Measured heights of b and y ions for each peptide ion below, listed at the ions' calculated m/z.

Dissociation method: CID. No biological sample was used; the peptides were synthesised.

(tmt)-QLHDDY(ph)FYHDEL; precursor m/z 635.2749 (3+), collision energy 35
- mz 304.690 intens 27 b3(2+)
- mz 358.229 intens 27 b1
- mz 362.203 intens 40 b4(2+)
- mz 376.171 intens 7 y3
- mz 419.716 intens 40 b5(2+)
- mz 471.313 intens 33 b2
- mz 513.230 intens 27 y4
- mz 533.700 intens 13 y7(2+)
- mz 541.231 intens 80 b6(2+)
- mz 591.213 intens 27 y8(2+)
- mz 608.372 intens 73 b3
- mz 614.766 intens 100 b7(2+)
- mz 676.294 intens 13 y5
- mz 696.297 intens 13 b8(2+)
- mz 717.256 intens 13 y10(2+)
- mz 764.827 intens 53 b9(2+)
- mz 773.798 intens 13 y11(2+)
- mz 822.340 intens 73 b10(2+)
- mz 823.362 intens 27 y6
- mz 886.861 intens 13 b11(2+)
- mz 1066.392 intens 13 y7
- mz 1181.419 intens 13 y8
- mz 1296.446 intens 7 y9
- mz 1391.587 intens 13 b8

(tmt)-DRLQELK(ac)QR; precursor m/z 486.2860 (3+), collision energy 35
- mz 175.119 intens 19 y1
- mz 237.145 intens 4 y3(2+)
- mz 251.153 intens 17 b2(2+)
- mz 293.687 intens 7 y4(2+)
- mz 303.178 intens 18 y2
- mz 307.695 intens 6 b3(2+)
- mz 345.197 intens 18 b1
- mz 358.208 intens 7 y5(2+)
- mz 371.724 intens 9 b4(2+)
- mz 422.238 intens 34 y6(2+)
- mz 436.245 intens 61 b5(2+)
- mz 473.283 intens 56 y3
- mz 478.780 intens 10 y7(2+)
- mz 492.787 intens 15 b6(2+)
- mz 501.298 intens 31 b2
- mz 556.830 intens 32 y8(2+)
- mz 577.840 intens 69 b7(2+)
- mz 586.367 intens 80 y4
- mz 614.382 intens 18 b3
- mz 641.869 intens 100 b8(2+)
- mz 715.410 intens 32 y5
- mz 742.441 intens 2 b4
- mz 843.468 intens 6 y6
- mz 871.484 intens 3 b5
- mz 956.552 intens 7 y7
- mz 984.568 intens 8 b6
- mz 1154.673 intens 3 b7

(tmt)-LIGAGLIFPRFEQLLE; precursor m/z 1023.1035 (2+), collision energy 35
- mz 343.254 intens 21 b1
- mz 374.229 intens 1 y3
- mz 456.338 intens 20 b2
- mz 502.287 intens 2 y4
- mz 513.360 intens 16 b3
- mz 516.280 intens 1 y8(2+)
- mz 584.397 intens 15 b4
- mz 589.814 intens 1 y9(2+)
- mz 631.330 intens 1 y5
- mz 634.408 intens 7 b10(2+)
- mz 641.418 intens 23 b5
- mz 646.356 intens 4 y10(2+)
- mz 702.898 intens 2 y11(2+)
- mz 707.942 intens 5 b11(2+)
- mz 731.409 intens 1 y12(2+)
- mz 754.502 intens 40 b6
- mz 766.927 intens 6 y13(2+)
- mz 772.464 intens 30 b12(2+)
- mz 778.398 intens 7 y6
- mz 795.438 intens 9 y14(2+)
- mz 836.493 intens 42 b13(2+)
- mz 851.980 intens 4 y15(2+)
- mz 867.586 intens 60 b7
- mz 893.035 intens 75 b14(2+)
- mz 934.499 intens 9 y7
- mz 949.577 intens 100 b15(2+)
- mz 1031.552 intens 24 y8
- mz 1111.708 intens 1 b9
- mz 1178.620 intens 33 y9
- mz 1267.809 intens 2 b10
- mz 1291.704 intens 19 y10
- mz 1404.789 intens 7 y11
- mz 1414.877 intens 3 b11
- mz 1461.810 intens 23 y12
- mz 1532.847 intens 8 y13
- mz 1543.920 intens 3 b12
- mz 1589.869 intens 32 y14
- mz 1671.978 intens 1 b13
- mz 1702.953 intens 24 y15

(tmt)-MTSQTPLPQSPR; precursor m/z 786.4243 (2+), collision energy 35
- mz 272.172 intens 7 y2
- mz 359.204 intens 9 y3
- mz 361.211 intens 24 b1
- mz 462.258 intens 18 b2
- mz 487.262 intens 3 y4
- mz 549.290 intens 16 b3
- mz 584.315 intens 67 y5
- mz 677.349 intens 47 b4
- mz 697.399 intens 7 y6
- mz 794.452 intens 62 y7
- mz 875.449 intens 6 b6
- mz 895.500 intens 40 y8
- mz 988.534 intens 100 b7
- mz 1023.558 intens 17 y9
- mz 1110.590 intens 35 y10
- mz 1211.638 intens 55 y11
- mz 1213.645 intens 18 b9
- mz 1300.677 intens 11 b10
- mz 1397.730 intens 7 b11

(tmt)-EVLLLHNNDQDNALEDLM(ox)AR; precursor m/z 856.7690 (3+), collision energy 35
- mz 359.213 intens 11 b1
- mz 375.676 intens 7 y6(2+)
- mz 393.191 intens 7 y3
- mz 458.281 intens 11 b2
- mz 467.737 intens 32 y8(2+)
- mz 506.276 intens 36 y4
- mz 524.758 intens 39 y9(2+)
- mz 571.365 intens 25 b3
- mz 581.843 intens 36 b8(2+)
- mz 621.302 intens 29 y5
- mz 639.356 intens 100 b9(2+)
- mz 684.449 intens 64 b4
- mz 703.814 intens 39 y12(2+)
- mz 750.345 intens 32 y6
- mz 760.899 intens 96 b11(2+)
- mz 797.533 intens 82 b5
- mz 817.857 intens 54 y14(2+)
- mz 863.429 intens 11 y7
- mz 886.387 intens 29 y15(2+)
- mz 909.981 intens 32 b14(2+)
- mz 934.466 intens 46 y8
- mz 942.929 intens 7 y16(2+)
- mz 974.502 intens 29 b15(2+)
- mz 999.471 intens 7 y17(2+)
- mz 1032.016 intens 43 b16(2+)
- mz 1048.635 intens 36 b7
- mz 1088.558 intens 14 b17(2+)
- mz 1105.547 intens 4 y19(2+)
- mz 1162.076 intens 7 b18(2+)
- mz 1162.678 intens 18 b8
- mz 1163.536 intens 18 y10
- mz 1197.594 intens 18 b19(2+)
- mz 1277.705 intens 4 b9
- mz 1291.595 intens 21 y11
- mz 1406.622 intens 4 y12
- mz 1520.665 intens 11 y13
- mz 1634.834 intens 11 b12

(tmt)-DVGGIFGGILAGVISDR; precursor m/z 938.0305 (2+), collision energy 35
- mz 500.793 intens 2 y10(2+)
- mz 589.330 intens 3 y5
- mz 646.352 intens 18 y6
- mz 671.393 intens 78 b5
- mz 687.891 intens 1 y14(2+)
- mz 716.401 intens 1 y15(2+)
- mz 717.389 intens 22 y7
- mz 818.461 intens 35 b6
- mz 830.473 intens 26 y8
- mz 875.482 intens 20 b7
- mz 932.504 intens 12 b8
- mz 943.557 intens 8 y9
- mz 1000.579 intens 25 y10
- mz 1045.588 intens 57 b9
- mz 1057.600 intens 76 y11
- mz 1158.672 intens 40 b10
- mz 1204.668 intens 100 y12
- mz 1229.709 intens 27 b11
- mz 1286.731 intens 19 b12
- mz 1317.753 intens 17 y13
- mz 1374.774 intens 23 y14
- mz 1385.799 intens 20 b13
- mz 1431.795 intens 74 y15
- mz 1498.883 intens 10 b14
- mz 1530.864 intens 55 y16
- mz 1585.915 intens 2 b15
- mz 1700.942 intens 38 b16